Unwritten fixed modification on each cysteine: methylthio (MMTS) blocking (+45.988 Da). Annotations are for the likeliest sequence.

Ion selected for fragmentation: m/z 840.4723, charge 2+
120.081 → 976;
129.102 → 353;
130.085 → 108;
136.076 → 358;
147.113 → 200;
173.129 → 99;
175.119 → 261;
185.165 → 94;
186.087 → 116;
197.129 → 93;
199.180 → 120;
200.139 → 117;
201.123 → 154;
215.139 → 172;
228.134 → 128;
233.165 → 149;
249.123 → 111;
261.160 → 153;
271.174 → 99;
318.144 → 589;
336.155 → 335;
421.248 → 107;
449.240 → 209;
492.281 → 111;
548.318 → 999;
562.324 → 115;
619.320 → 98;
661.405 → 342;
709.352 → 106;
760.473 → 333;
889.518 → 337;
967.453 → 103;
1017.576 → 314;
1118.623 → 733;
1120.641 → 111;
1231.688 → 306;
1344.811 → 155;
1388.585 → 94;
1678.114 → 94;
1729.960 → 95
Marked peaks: 175.119: y1 +R, 548.318: y4 +PYI, 661.405: y5 +L, 760.473: y6 +V, 889.518: y7 +E, 1017.576: y8 +Q, 1118.623: y9 +T, 336.155: b3 +STF, 449.240: b4 +L, 562.324: b5 +L, 271.174: y2-NH3, 318.144: b3-H2O, 421.248: a4, 197.129: int(LT-H2O), 215.139: int(LT), 233.165: int(FL-CO), 249.123: int(TF), 261.160: int(FL), 120.081: immonium F, 136.076: immonium Y
Candidates:
1) STFLLTQEVLPYIR	99%
Elemental formula: C79H126N18O22
Calculated monoisotopic mass: 1678.9294 Da
Bonds covered: 9 of 13
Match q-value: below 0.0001
Neutral mass: 1678.930 Da

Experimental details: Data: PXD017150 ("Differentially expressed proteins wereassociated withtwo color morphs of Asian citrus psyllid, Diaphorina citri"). organism=Diaphorina citri. Proteolytic enzyme: trypsin. What were the spectra measured on? Q Exactive.